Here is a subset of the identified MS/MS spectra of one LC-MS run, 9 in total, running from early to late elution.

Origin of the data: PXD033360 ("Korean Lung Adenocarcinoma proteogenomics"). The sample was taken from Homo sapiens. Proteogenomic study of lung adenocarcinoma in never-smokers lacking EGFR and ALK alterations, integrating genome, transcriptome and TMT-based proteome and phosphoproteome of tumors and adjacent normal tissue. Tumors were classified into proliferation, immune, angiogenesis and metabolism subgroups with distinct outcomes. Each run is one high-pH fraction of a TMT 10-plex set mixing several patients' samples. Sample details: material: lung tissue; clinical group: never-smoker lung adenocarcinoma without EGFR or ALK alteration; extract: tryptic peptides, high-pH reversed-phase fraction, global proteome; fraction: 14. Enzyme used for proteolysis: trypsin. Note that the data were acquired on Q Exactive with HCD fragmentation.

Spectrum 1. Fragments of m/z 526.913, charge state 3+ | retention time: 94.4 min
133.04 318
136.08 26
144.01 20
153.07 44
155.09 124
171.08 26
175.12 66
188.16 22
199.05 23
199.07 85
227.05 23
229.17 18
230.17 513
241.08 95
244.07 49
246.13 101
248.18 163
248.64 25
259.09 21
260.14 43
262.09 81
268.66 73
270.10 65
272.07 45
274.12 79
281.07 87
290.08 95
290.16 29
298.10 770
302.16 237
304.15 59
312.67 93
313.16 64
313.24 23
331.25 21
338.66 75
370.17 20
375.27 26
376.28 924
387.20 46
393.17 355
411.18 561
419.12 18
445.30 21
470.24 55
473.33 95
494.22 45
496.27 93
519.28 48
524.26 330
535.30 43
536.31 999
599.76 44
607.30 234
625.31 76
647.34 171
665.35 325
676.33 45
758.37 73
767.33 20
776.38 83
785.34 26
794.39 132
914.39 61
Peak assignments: immonium C(cam) (133.04), cleaved tag (230.17), internal-EE-H2O (241.08), internal-TC(+57.02)-H2O (244.07), internal-C(+57.02)L-CO (246.13), internal-EE (259.09), y2-NH3^2+ (260.14), internal-TC(+57.02) (262.09), y2^2+ (268.66), a2 (270.10), internal-C(+57.02)E-H2O (272.07), internal-C(+57.02)L (274.12), internal-C(+57.02)E (290.08), b2 (298.10), b5-H2O^2+ (304.15), b5^2+ (313.16), y1 (376.28), internal-C(+57.02)LL (387.20), b3 (411.18), internal-C(+57.02)EE (419.12), a4 (496.27), y2-NH3 (519.28), b4 (524.26), y2 (536.31), b5-H2O (607.30), b5 (625.31), y3-H2O (647.34), y3 (665.35), b6-H2O (767.33), y4-H2O (776.38), b6 (785.34), y4 (794.39), b7 (914.39)
Best match: HC(+57.02)LLTC(+57.02)EEC(+57.02)K(+229.16)
Conf.: 0.99
Intensity explained: 76%
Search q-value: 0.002
From protein: OCIA domain-containing protein 2 (OCIAD2, Q56VL3)
Position in protein: 129-138
Taxon: Homo sapiens

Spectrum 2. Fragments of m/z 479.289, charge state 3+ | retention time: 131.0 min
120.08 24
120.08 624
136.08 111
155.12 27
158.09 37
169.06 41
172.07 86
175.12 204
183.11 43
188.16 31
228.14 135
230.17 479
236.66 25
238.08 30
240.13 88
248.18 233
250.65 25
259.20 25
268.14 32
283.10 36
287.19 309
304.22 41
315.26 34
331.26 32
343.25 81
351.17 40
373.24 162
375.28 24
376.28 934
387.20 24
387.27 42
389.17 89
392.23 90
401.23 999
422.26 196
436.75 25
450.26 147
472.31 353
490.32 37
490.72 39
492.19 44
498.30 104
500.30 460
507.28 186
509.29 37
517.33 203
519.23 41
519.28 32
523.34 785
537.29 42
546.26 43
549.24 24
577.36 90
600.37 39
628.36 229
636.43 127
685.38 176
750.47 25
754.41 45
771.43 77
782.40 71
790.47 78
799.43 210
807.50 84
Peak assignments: immonium F (120.08), internal-GN (172.07), cleaved tag (230.17), a1 (259.20), b1 (287.19), a2 (373.24), y1 (376.28), b2 (401.23), a3 (472.31), b3 (500.30), y2 (523.34), a4 (600.37), b4 (628.36), y3 (636.43), b5 (685.38), y4 (750.47), a6 (771.43), b6-NH3 (782.40), y5-NH3 (790.47), b6 (799.43), y5 (807.50)
Best match: (+229.16)-GNVQGNLFK(+229.16) as its M+1 isotope
Conf.: 0.99
Intensity explained: 68%
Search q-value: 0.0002
From protein: Pleckstrin-2 (PLEK2, Q9NYT0)
Position in protein: 315-323
Taxon: Homo sapiens

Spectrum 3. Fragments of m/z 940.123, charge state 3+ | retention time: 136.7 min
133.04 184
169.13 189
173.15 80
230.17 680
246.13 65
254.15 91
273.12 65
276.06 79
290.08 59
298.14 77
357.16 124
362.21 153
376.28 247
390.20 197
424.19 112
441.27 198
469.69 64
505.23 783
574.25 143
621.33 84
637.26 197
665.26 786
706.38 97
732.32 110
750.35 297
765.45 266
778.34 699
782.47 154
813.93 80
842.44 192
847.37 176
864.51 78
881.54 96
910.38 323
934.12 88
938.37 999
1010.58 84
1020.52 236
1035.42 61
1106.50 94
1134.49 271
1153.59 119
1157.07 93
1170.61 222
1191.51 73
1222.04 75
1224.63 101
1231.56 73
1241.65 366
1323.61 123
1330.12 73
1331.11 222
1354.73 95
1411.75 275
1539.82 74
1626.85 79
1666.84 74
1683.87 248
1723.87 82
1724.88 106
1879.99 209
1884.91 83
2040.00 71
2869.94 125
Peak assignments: immonium C(cam) (133.04), cleaved tag (230.17), internal-PVG (254.15), internal-GSQ (273.12), internal-DC(+57.02) (276.06), internal-C(+57.02)E (290.08), internal-C(+57.02)PV (357.16), a1 (362.21), y1 (376.28), b1 (390.20), y5^2+ (441.27), b2 (505.23), y8^2+ (621.33), a3 (637.26), b3 (665.26), y10^2+ (706.38), a4 (750.35), y4-NH3 (765.45), b4 (778.34), y4 (782.47), y12^2+ (813.93), y13^2+ (842.44), y5-NH3 (864.51), y5 (881.54), a5 (910.38), p-NH3^3+ (934.12), b5 (938.37), y6 (1010.58), y16^2+ (1020.52), b6 (1035.42), a7 (1106.50), b7 (1134.49), y7-NH3 (1153.59), y18^2+ (1157.07), y7 (1170.61), b8 (1191.51), y8-NH3 (1224.63), y8 (1241.65), y9 (1354.73), y10 (1411.75), y11 (1539.82), y12 (1626.85), y13-NH3 (1666.84), y13 (1683.87), y15 (1879.99), y16 (2040.00)
Best match: (+229.16)-C(+57.02)DC(+57.02)IC(+57.02)PVGSQGLAC(+57.02)EVSYRK(+229.16) as its M+1 isotope
Conf.: 0.99
Intensity explained: 84%
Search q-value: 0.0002
From protein: Complement component C8 beta chain (C8B, P07358)
Position in protein: 521-540
Taxon: Homo sapiens

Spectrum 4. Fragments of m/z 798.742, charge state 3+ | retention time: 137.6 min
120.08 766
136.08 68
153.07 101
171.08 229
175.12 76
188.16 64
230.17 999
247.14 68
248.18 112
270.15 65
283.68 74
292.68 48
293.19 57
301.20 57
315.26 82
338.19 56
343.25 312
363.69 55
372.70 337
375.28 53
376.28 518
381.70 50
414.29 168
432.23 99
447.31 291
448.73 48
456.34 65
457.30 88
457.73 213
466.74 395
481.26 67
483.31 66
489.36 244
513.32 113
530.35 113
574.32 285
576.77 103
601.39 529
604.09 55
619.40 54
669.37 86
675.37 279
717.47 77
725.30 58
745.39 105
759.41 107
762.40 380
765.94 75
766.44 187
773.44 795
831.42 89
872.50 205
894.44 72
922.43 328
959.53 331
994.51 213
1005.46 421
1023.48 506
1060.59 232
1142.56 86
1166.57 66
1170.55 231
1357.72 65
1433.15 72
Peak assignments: immonium F (120.08), cleaved tag (230.17), a1 (315.26), b1 (343.25), y1 (376.28), y5-H2O^2+ (381.70), b2 (414.29), y2 (447.31), y3-CH4SO (530.35), b3 (574.32), y4-CH4SO (601.39), b4 (675.37), b5 (762.40), y6-CH4SO (773.44), y7-CH4SO (872.50), a6 (894.44), b6 (922.43), y8-CH4SO (959.53), b7-H2O (1005.46), b7 (1023.48), y9-CH4SO (1060.59), a8 (1142.56), b8 (1170.55)
Best match: (+229.16)-LAC(+57.02)TSC(+57.02)TFVTSVGDAM(+15.99)AK(+229.16) as its M+1 isotope
Conf.: 0.90
Intensity explained: 65%
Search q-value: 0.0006
From protein: Pogo transposable element with ZNF domain (POGZ, Q7Z3K3)
Position in protein: 815-832
Taxon: Homo sapiens

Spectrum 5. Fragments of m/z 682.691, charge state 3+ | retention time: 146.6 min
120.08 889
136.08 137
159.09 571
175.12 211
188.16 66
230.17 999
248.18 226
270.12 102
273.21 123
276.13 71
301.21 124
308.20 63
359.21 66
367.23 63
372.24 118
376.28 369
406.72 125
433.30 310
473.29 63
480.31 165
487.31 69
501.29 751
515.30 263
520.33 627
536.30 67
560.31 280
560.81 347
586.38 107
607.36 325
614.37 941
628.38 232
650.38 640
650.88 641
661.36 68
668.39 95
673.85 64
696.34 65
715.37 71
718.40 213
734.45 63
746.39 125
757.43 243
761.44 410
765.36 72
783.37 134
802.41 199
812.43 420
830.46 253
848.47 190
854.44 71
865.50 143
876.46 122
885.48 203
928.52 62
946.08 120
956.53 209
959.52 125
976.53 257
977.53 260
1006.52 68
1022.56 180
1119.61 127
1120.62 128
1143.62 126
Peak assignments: immonium F (120.08), immonium W (159.09), cleaved tag (230.17), a1 (273.21), b1 (301.21), b2 (372.24), y1 (376.28), y2 (433.30), a3 (473.29), b3 (501.29), y3 (520.33), a4 (586.38), y4 (607.36), b4 (614.37), y5-H2O (718.40), b5 (761.44), b6-H2O (830.46), b6 (848.47), b7 (976.53), b7 13C (977.53)
Best match: (+229.16)-AAELFSQWM(+15.99)ESSGK(+229.16) as its M+1 isotope
Conf.: 0.85
Intensity explained: 53%
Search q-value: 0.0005
From protein: Endoplasmic reticulum aminopeptidase 2 (ERAP2, Q6P179)
Position in protein: 770-783
Taxon: Homo sapiens

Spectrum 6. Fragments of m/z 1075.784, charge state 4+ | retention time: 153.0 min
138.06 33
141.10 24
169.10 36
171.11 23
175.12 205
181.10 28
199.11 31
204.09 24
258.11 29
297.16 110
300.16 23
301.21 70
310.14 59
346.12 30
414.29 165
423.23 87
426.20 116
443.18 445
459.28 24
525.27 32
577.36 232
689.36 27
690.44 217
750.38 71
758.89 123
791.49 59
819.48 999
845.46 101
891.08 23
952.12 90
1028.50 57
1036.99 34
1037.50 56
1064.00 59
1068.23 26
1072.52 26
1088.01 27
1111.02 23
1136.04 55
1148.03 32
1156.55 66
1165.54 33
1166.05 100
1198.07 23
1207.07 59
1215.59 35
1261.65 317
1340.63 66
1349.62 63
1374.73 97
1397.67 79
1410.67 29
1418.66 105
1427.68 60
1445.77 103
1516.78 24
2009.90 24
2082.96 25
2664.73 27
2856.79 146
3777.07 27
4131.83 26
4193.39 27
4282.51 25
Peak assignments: internal-AP-CO (141.10), internal-AP (169.10), internal-VA (171.11), y1 (175.12), internal-PT-H2O (181.10), internal-PT (199.11), internal-QE (258.11), internal-PAQ (297.16), internal-DLA (300.16), b1 (301.21), internal-TED (346.12), b2 (414.29), y7^2+ (423.23), internal-PAQE (426.20), internal-PTED (443.18), y3 (459.28), internal-PAQEV (525.27), b3 (577.36), b4 (690.44), y13-NH3^2+ (750.38), y13^2+ (758.89), a5 (791.49), b5 (819.48), y7 (845.46), y26^3+ (952.12), y18^2+ (1036.99), y18^2+ 13C (1037.50), y19-NH3^2+ (1064.00), y19^2+ (1072.52), y21-H2O^2+ (1156.55), y21^2+ (1165.54), y21^2+ 13C (1166.05), b9 (1261.65), b10 (1374.73), y26^2+ (1427.68), b11 (1445.77), y13 (1516.78)
Best match: (+229.16)-ALYLEPTEDLAPAQEVGEAPSQEDERSALDVASEQRR as its M+1 isotope
Conf.: 0.85
Intensity explained: 79%
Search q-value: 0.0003
From protein: Myotubularin-related protein 5 (SBF1, O95248)
Position in protein: 697-733
Taxon: Homo sapiens

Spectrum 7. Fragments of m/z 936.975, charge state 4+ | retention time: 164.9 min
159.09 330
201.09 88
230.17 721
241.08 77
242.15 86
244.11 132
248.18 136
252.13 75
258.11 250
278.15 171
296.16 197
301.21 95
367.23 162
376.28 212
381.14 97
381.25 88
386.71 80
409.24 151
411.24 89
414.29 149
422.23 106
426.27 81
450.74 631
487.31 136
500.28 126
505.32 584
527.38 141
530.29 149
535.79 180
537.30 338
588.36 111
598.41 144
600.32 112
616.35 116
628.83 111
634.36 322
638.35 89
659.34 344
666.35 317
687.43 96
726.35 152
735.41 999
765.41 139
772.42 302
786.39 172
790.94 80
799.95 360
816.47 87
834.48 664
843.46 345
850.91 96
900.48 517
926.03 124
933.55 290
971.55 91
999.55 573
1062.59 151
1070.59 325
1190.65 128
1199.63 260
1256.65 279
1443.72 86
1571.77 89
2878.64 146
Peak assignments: immonium W (159.09), internal-AE (201.09), cleaved tag (230.17), internal-LQ (242.15), internal-GW (244.11), internal-QE (258.11), internal-PPT-H2O (278.15), internal-PPT (296.16), b1 (367.23), b4^2+ (386.71), internal-PPTL (409.24), b5^2+ (422.23), b6^2+ (450.74), y2-H2O (487.31), b7^2+ (500.28), y2 (505.32), b2 (530.29), b8^2+ (535.79), internal-PPTLQ (537.30), internal-TEK(+229.16) (588.36), b9^2+ (600.32), y3-H2O (616.35), b10^2+ (628.83), y3 (634.36), b3 (659.34), internal-PPTLQE (666.35), internal-VTEK(+229.16) (687.43), y4 (735.41), b4 (772.42), b12^2+ (786.39), y12-H2O^2+ (790.94), y12^2+ (799.95), y5-H2O (816.47), y5 (834.48), b5 (843.46), b13^2+ (850.91), b6 (900.48), y6 (933.55), a7 (971.55), b7 (999.55), y7 (1062.59), b8 (1070.59), y8 (1190.65), b9 (1199.63), b10 (1256.65), b12 (1571.77)
Best match: (+229.16)-HYELAGVAEGWEEGTEASPPTLQEVVTEK(+229.16)E as its M+1 isotope
Conf.: 0.99
Intensity explained: 85%
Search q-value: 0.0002
From protein: Huntingtin-interacting protein 1 (HIP1, O00291)
Position in protein: 1008-1037
Taxon: Homo sapiens

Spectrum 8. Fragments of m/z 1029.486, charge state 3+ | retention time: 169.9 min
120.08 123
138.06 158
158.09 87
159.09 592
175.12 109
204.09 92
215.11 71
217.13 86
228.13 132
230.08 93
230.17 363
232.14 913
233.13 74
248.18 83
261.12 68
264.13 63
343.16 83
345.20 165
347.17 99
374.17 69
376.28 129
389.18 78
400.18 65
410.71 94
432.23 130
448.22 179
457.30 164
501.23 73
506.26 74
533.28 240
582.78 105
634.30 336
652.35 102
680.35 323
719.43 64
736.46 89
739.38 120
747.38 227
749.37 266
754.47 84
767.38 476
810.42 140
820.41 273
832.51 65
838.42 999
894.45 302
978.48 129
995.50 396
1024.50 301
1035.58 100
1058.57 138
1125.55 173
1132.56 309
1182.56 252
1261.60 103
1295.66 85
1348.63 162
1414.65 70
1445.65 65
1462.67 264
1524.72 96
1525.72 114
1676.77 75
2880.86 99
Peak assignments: immonium F (120.08), y1-NH3 (158.09), immonium W (159.09), y1 (175.12), y2-NH3 (215.11), internal-LN (228.13), internal-ND (230.08), cleaved tag (230.17), y2 (232.14), internal-LND (343.16), b1 (345.20), y3 (347.17), internal-GLND (400.18), b2 (432.23), y4 (448.22), b3 (533.28), y5 (634.30), a4 (652.35), b4 (680.35), a5 (739.38), y6 (747.38), b5-H2O (749.37), b5 (767.38), a6 (810.42), b6-H2O (820.41), b6 (838.42), y7 (894.45), y8-NH3 (978.48), y8 (995.50), b7 (1024.50), b8 (1125.55), y9 (1132.56), b9 (1182.56), y10 (1261.60), b10 (1295.66), y11 (1348.63), y12-NH3 (1445.65), y12 (1462.67), b12 (1524.72), b12 13C (1525.72), y14 (1676.77)
Best match: (+229.16)-DSTFSAWTGLNDVNSEHTFLWTDGR as its M+1 isotope
Conf.: 0.95
Intensity explained: 82%
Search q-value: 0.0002
From protein: Macrophage mannose receptor 1 (MRC1, P22897)
Position in protein: 1002-1026
Taxon: Homo sapiens

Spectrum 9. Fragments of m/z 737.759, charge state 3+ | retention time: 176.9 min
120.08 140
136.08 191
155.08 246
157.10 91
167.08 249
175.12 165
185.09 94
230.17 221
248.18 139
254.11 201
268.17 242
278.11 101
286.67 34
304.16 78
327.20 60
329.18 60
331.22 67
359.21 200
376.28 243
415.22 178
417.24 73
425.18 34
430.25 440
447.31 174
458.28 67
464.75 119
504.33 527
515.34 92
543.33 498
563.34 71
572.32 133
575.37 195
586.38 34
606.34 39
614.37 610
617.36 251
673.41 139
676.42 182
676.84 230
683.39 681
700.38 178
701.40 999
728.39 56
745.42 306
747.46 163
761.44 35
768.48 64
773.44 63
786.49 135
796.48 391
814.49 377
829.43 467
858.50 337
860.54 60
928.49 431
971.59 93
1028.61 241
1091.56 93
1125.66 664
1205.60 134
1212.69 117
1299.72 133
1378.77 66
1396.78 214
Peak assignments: internal-PG (155.08), internal-PS-CO (157.10), internal-PS-H2O (167.08), y1 (175.12), internal-PS (185.09), cleaved tag (230.17), internal-PGL (268.17), y2 (304.16), internal-LQS (329.18), a1 (331.22), b1 (359.21), y3 (417.24), b2 (430.25), a3 (515.34), b3 (543.33), y10^2+ (563.34), a4 (586.38), b4 (614.37), y5 (617.36), a5 (673.41), b5-H2O (683.39), b5 (701.40), y6-NH3 (728.39), y6 (745.42), a6 (786.49), b6-H2O (796.48), b6 (814.49), y7 (858.50), y8 (971.59), y9 (1028.61), y10 (1125.66), y11 (1212.69), y12 (1299.72), y13-H2O (1378.77), y13 (1396.78)
Best match: (+229.16)-EALASLPSSPGLLQSLLER as its M+1 isotope
Conf.: 0.99
Intensity explained: 65%
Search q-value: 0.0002
From protein: Lysine-specific demethylase 5C (KDM5C, P41229)
Position in protein: 889-907
Taxon: Homo sapiens